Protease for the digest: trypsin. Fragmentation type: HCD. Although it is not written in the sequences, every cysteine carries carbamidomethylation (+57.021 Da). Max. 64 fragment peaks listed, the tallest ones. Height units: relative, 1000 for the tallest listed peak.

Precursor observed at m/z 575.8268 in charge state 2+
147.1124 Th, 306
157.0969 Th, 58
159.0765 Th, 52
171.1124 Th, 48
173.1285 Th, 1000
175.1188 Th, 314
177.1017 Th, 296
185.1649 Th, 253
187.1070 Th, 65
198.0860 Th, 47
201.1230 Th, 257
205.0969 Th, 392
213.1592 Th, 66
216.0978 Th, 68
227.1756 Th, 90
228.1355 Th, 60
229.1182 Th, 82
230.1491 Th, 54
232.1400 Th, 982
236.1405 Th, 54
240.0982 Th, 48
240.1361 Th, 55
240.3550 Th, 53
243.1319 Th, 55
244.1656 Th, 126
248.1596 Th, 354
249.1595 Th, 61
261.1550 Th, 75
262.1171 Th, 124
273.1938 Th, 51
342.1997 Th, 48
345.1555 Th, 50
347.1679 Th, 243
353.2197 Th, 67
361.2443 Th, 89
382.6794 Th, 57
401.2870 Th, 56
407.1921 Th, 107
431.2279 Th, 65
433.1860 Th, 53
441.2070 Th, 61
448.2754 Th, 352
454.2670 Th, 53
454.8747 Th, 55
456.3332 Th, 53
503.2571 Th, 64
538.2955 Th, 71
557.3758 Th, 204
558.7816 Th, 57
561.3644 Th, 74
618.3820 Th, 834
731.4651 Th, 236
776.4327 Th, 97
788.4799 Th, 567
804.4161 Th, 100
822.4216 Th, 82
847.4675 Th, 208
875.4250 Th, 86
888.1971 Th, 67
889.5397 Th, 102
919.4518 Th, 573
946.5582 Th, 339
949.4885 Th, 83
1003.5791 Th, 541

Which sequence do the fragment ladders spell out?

The precursor's neutral mass is 1149.639 Da, given m/z 575.8268 and charge 2+.

Reading the y ions from the C-terminus, with water plus a proton (19.018) as the start:
y1 147.1124: +128.0946 = K
y2 248.1596: +101.0472 = T
y3 361.2443: +113.0847 = L/I
y4 448.2754: +87.0311 = S
y5 561.3644: +113.0890 = L/I
y6 618.3820: +57.0176 = G
y7 731.4651: +113.0831 = L/I
y8 788.4799: +57.0148 = G
y9 889.5397: +101.0598 = T
y10 946.5582: +57.0185 = G
y11 1003.5791: +57.0209 = G
Step from the final y ion to the whole peptide (MH+): 147.07 = F

Stepping through the b ions from the N-terminus, beginning from a proton (1.007):
b2 205.0969: +204.0896 = a gap that may be F + G (this step gives no order)
b3 262.1171: +57.0202 = G

FGGTGLGLSITK matches; calculated mass 1149.639 Da. The mass differences alone cannot distinguish L from I.

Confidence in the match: 99%
Peaks accounted for:
173.1285  internal-LS-CO
618.3820  y6
788.4799  y8
1003.5791  y11
205.0969  b2
248.1596  y2
448.2754  y4
946.5582  y10
147.1124  y1
177.1017  a2
201.1230  internal-LS
731.4651  y7
262.1171  b3
889.5397  y9
361.2443  y3
561.3644  y5
216.0978  internal-GGT
228.1355  internal-GLG
230.1491  y2-H2O
159.0765  internal-GT
345.1555  b4-H2O
171.1124  internal-GL
198.0860  internal-GGT-H2O